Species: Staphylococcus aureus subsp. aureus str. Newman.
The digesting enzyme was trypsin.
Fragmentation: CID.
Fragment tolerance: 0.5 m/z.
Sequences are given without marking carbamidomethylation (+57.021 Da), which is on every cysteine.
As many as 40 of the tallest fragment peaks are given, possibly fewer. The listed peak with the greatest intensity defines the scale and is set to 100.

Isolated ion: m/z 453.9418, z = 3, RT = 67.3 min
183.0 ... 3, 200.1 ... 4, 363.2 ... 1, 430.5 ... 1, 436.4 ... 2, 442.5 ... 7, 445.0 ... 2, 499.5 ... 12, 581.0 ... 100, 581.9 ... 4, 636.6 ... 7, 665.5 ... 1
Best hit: AQYGINIIAIKR (0.60)
Interpreted peaks:
183.0: b2-NH3
200.1: b2
363.2: b3
499.5: y9²⁺
581.0: y10²⁺